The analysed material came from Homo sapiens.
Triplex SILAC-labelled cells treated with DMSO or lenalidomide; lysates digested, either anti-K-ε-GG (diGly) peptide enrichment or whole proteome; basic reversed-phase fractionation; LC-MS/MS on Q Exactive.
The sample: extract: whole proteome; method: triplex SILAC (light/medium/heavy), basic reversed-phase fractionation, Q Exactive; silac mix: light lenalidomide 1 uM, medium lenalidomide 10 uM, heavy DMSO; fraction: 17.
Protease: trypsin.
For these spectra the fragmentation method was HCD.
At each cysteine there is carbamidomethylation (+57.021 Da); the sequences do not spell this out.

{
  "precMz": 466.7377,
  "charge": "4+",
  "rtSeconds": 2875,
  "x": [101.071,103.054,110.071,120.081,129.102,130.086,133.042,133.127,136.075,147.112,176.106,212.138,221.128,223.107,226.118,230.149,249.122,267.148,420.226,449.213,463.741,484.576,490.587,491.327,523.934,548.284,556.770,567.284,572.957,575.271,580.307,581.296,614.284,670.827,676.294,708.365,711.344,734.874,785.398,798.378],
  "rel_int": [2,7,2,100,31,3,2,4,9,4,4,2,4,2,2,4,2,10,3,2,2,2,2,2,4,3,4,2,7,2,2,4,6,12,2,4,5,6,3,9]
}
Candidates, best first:
1) FFTKLDADKSYQCLK 0.99
Mods: only the fixed ones
Protein match: Serine/threonine-protein kinase Chk1 (CHEK1, O14757)
Taxon: Homo sapiens
Stretches of unproven order: A7-D8, C13-L14
Peak assignments: 101.071: imm. Q; 120.081: imm. F; 129.102: y1-H2O; 130.086: y1-NH3; 133.042: imm. C(cam); 136.075: imm. Y; 147.112: y1; 212.138: TK-H2O internal; 221.128: FT-CO internal; 230.149: TK internal; 249.122: FT internal; 267.148: a2; 420.226: y3; 463.741: y7++; 523.934: y13+++; 548.284: y4; 556.770: y9++; 572.957: y14+++; 614.284: y10++; 670.827: y11++; 711.344: y5; 734.874: y12++; 785.398: y13++; 798.378: y6